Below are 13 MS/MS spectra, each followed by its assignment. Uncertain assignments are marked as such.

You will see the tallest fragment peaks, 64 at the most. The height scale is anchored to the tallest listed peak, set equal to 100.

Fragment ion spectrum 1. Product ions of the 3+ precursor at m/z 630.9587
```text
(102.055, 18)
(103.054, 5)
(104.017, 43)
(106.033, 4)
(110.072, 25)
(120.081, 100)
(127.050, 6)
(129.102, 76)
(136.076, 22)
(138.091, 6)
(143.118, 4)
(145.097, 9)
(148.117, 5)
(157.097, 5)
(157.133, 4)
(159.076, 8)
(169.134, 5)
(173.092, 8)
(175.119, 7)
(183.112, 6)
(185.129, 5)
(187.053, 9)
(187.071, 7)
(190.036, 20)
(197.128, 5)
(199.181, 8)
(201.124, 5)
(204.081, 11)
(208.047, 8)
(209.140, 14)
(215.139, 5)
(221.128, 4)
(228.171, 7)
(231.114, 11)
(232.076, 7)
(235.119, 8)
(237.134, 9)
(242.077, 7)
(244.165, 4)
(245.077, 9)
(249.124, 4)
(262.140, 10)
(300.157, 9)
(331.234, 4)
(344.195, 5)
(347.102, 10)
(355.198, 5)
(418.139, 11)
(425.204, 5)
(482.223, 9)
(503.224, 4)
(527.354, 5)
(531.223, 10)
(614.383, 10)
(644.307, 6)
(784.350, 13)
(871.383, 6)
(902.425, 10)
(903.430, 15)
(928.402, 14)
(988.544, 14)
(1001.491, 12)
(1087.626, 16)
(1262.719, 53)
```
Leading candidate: GC[+71.0371]DAIIFTAGSGGSTGYDK (confidence 90%)
Protein's organism: Bacillus subtilis
Peaks accounted for: Imm-F 120.081 | y1-H2O+ 129.102 | Imm-Y 136.076 | y10+ 928.402 | y8+ 784.350 | a2+ 204.081 | b4+ 418.139 | b5+ 531.223 | b3+ 347.102 | y2+ 262.140 | y4+ 482.223 | internal-DAI 300.157 | b2+ 232.076 | b6+ 644.307 | y9+ 871.383 | y3+ 425.204

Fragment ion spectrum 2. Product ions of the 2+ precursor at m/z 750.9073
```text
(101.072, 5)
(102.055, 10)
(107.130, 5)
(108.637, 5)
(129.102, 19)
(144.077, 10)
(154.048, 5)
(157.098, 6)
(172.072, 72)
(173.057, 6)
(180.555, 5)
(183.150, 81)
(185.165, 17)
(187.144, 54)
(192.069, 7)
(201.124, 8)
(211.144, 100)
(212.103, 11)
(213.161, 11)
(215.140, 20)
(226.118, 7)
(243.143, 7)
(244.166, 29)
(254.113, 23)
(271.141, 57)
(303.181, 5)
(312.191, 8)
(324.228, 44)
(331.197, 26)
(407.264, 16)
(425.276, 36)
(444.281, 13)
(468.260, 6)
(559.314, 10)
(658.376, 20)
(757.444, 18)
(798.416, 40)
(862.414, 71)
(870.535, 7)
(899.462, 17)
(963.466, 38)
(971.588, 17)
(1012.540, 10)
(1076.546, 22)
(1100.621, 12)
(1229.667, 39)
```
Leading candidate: TLPLLTPM(+15.99)SEVAGR (confidence 90%)
Modifications: oxidation on M8
Error: -1.1 ppm
Protein's organism: Bacillus subtilis
Peaks accounted for: y8+ 862.414 | a2+ 187.144 | internal-LPL 324.228 | y8-CH4SO+ 798.416 | y9+ 963.466 | b4+ 425.276 | y10+ 1076.546 | b2+ 215.140 | y9-CH4SO+ 899.462 | b4-H2O+ 407.264 | Imm-E 102.055 | b3+ 312.191 | y3+ 303.181
Another precursor seems to contribute: NGVEETLVVDLSPK (2+), giving b2+ 172.072 | y2+ 244.166 | b3+ 271.141 | y3+ 331.197 | y4+ 444.281 | y5+ 559.314 | y6+ 658.376 | y7+ 757.444 | y8+ 870.535 | y9+ 971.588 | y10+ 1100.621 | y11+ 1229.667

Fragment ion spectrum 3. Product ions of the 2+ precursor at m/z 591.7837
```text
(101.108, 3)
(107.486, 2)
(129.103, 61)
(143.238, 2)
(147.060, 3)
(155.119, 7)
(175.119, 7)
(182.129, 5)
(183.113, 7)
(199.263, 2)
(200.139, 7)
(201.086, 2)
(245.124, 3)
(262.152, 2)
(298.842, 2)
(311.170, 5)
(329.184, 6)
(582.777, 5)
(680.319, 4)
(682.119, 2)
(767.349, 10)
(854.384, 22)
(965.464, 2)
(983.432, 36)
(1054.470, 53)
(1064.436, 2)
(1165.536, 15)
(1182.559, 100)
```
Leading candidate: KAESSC[+71.0371]MISR (confidence 90%)
Protein's organism: Bacillus subtilis
Peaks accounted for: p+ 1182.559 | y9+ 1054.470 | y8+ 983.432 | y7+ 854.384 | y6+ 767.349 | b2+ 200.139 | b2-NH3+ 183.113 | y1+ 175.119 | b3+ 329.184 | b2-H2O+ 182.129 | p-H2O++ 582.777 | b3-H2O+ 311.170 | y5+ 680.319 | a1+ 101.108 | y2-NH3+ 245.124 | y2+ 262.152 | internal-AE 201.086

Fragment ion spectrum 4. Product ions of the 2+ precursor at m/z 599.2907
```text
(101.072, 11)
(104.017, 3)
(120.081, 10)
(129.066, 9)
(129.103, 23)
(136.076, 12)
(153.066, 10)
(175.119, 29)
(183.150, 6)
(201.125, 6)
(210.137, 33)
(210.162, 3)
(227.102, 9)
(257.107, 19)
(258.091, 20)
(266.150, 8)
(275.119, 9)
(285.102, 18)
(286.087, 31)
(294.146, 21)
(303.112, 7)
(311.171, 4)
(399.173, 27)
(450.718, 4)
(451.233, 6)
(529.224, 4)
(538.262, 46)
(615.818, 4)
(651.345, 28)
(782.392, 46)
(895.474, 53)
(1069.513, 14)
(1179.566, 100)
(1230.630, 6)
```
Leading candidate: QC[+71.0371]LMLSFER (confidence 90%)
Protein's organism: Bacillus subtilis
Peaks accounted for: y7+ 895.474 | y6+ 782.392 | y4+ 538.262 | b2-NH3+ 286.087 | y1+ 175.119 | y5+ 651.345 | b3-NH3+ 399.173 | b2-H2O+ 285.102 | y8+ 1069.513 | a1+ 101.072 | Imm-F 120.081 | a2+ 275.119 | b2+ 303.112 | y3+ 451.233 | internal-LS 201.125 | b4-H2O+ 529.224

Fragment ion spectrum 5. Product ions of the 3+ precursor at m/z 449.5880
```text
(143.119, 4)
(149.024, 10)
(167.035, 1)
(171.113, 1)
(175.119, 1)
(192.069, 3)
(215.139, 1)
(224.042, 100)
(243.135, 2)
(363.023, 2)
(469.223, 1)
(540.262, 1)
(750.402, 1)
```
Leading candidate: GIIEIAPLAYMR (confidence 90%)
Modifications: none
Error: -0.5 ppm
Protein's organism: Bacillus subtilis
Peaks accounted for: a2+ 143.119 | y4+ 540.262 | y6+ 750.402 | b2+ 171.113 | y3+ 469.223 | y1+ 175.119

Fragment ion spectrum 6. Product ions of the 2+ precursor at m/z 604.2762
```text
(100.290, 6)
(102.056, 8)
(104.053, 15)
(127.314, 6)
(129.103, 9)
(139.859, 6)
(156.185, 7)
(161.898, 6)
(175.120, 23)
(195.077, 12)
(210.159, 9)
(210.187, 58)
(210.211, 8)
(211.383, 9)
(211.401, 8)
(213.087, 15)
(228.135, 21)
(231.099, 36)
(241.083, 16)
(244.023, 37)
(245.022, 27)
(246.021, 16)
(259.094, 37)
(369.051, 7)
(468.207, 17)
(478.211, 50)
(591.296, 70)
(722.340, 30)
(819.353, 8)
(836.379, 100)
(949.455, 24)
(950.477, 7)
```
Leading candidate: EEINMIC[+71.0371]ER (confidence 90%)
Protein's organism: Bacillus subtilis
Peaks accounted for: y6+ 836.379 | y4+ 591.296 | y3+ 478.211 | b2+ 259.094 | a2+ 231.099 | y5+ 722.340 | y7+ 949.455 | y1+ 175.120 | internal-IN 228.135 | b4-H2O+ 468.207 | b2-H2O+ 241.083 | Imm-M 104.053 | y6-NH3+ 819.353 | a1+ 102.056

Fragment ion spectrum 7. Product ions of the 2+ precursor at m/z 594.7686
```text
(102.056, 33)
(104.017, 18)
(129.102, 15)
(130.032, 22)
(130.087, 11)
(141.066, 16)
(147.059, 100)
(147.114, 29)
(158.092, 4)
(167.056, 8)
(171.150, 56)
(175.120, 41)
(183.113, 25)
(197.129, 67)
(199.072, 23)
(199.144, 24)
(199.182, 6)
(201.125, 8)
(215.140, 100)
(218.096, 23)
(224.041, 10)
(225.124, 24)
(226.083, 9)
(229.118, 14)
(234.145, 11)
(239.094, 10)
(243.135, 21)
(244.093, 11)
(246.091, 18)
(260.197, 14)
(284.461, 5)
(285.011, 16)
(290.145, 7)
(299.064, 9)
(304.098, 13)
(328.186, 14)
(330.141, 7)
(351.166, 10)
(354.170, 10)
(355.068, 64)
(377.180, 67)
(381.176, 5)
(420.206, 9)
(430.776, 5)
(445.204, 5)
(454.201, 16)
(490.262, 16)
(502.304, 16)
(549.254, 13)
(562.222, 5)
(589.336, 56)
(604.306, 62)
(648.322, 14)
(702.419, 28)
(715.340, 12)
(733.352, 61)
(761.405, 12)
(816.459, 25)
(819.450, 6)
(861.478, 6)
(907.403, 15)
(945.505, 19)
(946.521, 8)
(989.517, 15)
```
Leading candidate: [-17.0265]-QVAC[+71.0371]ENISDR (confidence 90%)
Protein's organism: Bacillus subtilis
Peaks accounted for: y3+ 377.180 | y5+ 604.306 | y6+ 733.352 | y1+ 175.120 | Imm-E 102.056 | a2+ 183.113 | y7++ 454.201 | y4+ 490.262 | y7+ 907.403 | y6-H2O+ 715.340 | y2+ 290.145 | y1-NH3+ 158.092

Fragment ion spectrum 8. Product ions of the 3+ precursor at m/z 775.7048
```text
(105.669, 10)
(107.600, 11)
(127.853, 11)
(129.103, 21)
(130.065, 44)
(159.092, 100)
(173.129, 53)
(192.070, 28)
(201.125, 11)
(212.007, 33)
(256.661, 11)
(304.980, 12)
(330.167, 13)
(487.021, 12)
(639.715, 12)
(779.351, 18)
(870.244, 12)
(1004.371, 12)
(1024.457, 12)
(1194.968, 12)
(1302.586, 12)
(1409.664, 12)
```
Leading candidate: SLDLTKPSSWWSSATETDSAR (confidence 60%) / other (confidence 40%)
Peaks accounted for: Imm-W 159.092 | a2+ 173.129 | y7+ 779.351 | internal-DLT 330.167 | y10+ 1024.457 | b2+ 201.125

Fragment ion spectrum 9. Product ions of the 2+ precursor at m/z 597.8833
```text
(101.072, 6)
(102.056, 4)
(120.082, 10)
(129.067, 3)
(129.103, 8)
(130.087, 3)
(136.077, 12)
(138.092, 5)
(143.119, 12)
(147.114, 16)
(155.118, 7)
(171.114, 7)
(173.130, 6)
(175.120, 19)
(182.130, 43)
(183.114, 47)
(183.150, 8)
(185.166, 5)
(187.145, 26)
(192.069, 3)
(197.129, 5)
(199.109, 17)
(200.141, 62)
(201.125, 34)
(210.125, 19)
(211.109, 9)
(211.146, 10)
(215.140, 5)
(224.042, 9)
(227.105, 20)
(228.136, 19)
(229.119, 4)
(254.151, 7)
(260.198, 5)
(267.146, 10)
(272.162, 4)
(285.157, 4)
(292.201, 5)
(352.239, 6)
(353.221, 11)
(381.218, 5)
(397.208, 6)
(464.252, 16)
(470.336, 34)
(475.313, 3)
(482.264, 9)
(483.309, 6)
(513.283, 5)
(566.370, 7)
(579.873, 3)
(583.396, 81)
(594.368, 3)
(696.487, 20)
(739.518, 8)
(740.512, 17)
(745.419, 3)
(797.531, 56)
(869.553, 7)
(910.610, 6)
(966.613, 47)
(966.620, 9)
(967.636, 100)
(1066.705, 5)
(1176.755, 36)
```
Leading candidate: QVGLTLPLVVR (confidence 99%)
Modifications: none
Error: +2.1 ppm
Protein's organism: Bacillus subtilis
Peaks accounted for: y9+ 967.636 | y5+ 583.396 | a2+ 200.141 | y7+ 797.531 | internal-LT-CO 187.145 | y6+ 696.487 | y1+ 175.120 | b2-H2O+ 210.125 | b2+ 228.136 | internal-GL-CO 143.119 | b3-H2O+ 267.146 | internal-LP 211.146 | b5-NH3+ 482.264 | b2-NH3+ 211.109 | internal-LP-CO 183.150 | internal-GLT-H2O 254.151 | internal-GL 171.114 | y5-NH3+ 566.370 | y8+ 910.610 | a1+ 101.072 | y5++ 292.201 | internal-LT 215.140 | internal-LT-H2O 197.129 | y10+ 1066.705 | b4-NH3+ 381.218 | internal-GLT 272.162 | b3+ 285.157 | b6-H2O+ 594.368 | y9-H2O++ 475.313

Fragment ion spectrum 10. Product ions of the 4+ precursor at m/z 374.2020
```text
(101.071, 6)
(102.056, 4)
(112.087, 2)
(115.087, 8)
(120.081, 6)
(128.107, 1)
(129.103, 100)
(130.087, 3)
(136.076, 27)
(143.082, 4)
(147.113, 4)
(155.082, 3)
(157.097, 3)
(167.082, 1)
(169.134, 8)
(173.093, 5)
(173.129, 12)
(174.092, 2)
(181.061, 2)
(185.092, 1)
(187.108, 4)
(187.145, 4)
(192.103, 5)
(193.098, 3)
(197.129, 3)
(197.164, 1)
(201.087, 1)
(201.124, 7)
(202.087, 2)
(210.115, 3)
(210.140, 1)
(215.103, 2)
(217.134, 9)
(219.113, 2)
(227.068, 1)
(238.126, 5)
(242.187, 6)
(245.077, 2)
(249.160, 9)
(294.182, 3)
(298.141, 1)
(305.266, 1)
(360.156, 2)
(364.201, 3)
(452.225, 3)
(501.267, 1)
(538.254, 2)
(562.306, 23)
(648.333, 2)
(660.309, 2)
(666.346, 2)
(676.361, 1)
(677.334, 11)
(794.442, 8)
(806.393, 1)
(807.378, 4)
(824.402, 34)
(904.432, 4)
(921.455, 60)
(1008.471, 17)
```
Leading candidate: AAEDVTIKKDEFK (confidence 90%)
Modifications: none
Error: +1.0 ppm
Protein's organism: Bacillus subtilis
Peaks accounted for: y1-H2O+ 129.103 | y6+ 794.442 | a2+ 115.087 | Imm-F 120.081 | Imm-E 102.056 | y1+ 147.113 | b2+ 143.082 | y2+ 294.182 | y1-NH3+ 130.087 | y5+ 666.346 | y4+ 538.254 | y5-H2O+ 648.333 | y11++ 676.361

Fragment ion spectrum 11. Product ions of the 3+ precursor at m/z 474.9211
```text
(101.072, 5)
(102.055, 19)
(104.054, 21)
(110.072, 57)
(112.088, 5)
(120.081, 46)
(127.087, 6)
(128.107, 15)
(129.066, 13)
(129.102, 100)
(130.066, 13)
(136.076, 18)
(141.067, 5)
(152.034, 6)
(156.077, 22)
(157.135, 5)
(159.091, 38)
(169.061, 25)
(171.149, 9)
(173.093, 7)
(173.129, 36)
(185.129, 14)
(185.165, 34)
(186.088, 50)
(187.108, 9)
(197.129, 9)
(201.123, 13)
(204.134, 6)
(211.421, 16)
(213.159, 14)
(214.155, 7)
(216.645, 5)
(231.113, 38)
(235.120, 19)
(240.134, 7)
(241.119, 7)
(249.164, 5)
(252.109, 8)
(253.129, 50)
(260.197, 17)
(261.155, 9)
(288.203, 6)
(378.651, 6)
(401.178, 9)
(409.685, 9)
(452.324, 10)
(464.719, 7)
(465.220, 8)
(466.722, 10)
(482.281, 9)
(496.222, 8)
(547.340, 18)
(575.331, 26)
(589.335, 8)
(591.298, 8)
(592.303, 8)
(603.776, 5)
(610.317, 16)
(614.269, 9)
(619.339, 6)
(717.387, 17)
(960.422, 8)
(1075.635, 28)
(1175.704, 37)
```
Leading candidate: RTAFVMGASQGIGK (confidence 85%) / other (confidence 15%)
Modifications: none
Error: -2.4 ppm
Protein's organism: Bacillus subtilis
Peaks accounted for: y1-H2O+ 129.102 | Imm-F 120.081 | b5+ 575.331 | Imm-M 104.054 | a5+ 547.340 | y8+ 717.387 | b12++ 610.317 | y2-NH3+ 187.108 | y6+ 589.335 | y2+ 204.134 | Imm-Q 101.072 | Imm-R-NH3 112.088

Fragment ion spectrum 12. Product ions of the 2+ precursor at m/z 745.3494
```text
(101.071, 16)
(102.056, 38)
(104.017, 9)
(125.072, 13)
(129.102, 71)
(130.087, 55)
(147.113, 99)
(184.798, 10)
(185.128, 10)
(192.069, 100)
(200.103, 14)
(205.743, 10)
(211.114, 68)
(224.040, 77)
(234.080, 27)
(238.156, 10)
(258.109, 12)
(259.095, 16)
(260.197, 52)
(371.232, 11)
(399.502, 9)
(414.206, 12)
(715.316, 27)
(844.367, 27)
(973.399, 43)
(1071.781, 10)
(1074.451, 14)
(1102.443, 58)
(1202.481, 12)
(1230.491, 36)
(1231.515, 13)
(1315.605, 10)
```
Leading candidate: RQEWDEEEQLK (confidence 99%)
Modifications: none
Error: -0.2 ppm
Protein's organism: Bacillus subtilis
Peaks accounted for: y1+ 147.113 | y1-H2O+ 129.102 | b8+ 1102.443 | y1-NH3+ 130.087 | y2+ 260.197 | b7+ 973.399 | Imm-E 102.056 | b9+ 1230.491 | b5+ 715.316 | b6+ 844.367 | Imm-Q 101.071 | internal-EE 259.095 | a8+ 1074.451 | b3+ 414.206 | internal-QE 258.109 | y3-NH3+ 371.232

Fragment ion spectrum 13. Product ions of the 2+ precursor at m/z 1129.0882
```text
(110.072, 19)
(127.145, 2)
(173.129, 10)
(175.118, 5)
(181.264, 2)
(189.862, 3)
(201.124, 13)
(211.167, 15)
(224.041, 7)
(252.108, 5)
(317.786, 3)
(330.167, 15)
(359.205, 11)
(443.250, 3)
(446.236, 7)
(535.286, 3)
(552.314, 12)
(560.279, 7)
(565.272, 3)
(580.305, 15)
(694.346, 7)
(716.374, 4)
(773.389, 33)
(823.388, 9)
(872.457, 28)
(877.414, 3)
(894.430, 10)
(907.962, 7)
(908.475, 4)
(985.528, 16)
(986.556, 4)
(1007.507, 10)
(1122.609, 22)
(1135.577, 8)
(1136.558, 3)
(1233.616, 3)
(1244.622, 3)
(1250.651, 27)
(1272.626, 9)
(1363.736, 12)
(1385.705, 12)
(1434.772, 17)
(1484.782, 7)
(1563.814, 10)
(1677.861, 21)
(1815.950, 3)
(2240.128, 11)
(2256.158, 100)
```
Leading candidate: SIELHNEALQHIVGGVNSPSR (confidence 99%)
Modifications: none
Error: +0.3 ppm
Protein's organism: Bacillus subtilis
Peaks accounted for: y8+ 773.389 | y9+ 872.457 | y12+ 1250.651 | y11+ 1122.609 | y16+ 1677.861 | Imm-H 110.072 | y14+ 1434.772 | y10+ 985.528 | b5+ 580.305 | b3+ 330.167 | b2+ 201.124 | b12+ 1385.705 | a5+ 552.314 | y13+ 1363.736 | y3+ 359.205 | y15+ 1563.814 | b9+ 1007.507 | a2+ 173.129 | b8+ 894.430 | b7+ 823.388 | b11+ 1272.626 | b10+ 1135.577 | b6+ 694.346 | b13+ 1484.782 | y4+ 446.236 | y5+ 560.279 | y17++ 907.962 | internal-HN 252.108 | y1+ 175.118 | y7+ 716.374 | y12-NH3+ 1233.616 | b8-NH3+ 877.414 | b4+ 443.250

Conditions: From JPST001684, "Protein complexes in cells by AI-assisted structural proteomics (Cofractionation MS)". This one is from Bacillus subtilis subsp. subtilis str. 168. Digested with trypsin. The mass spectrometer was Q Exactive.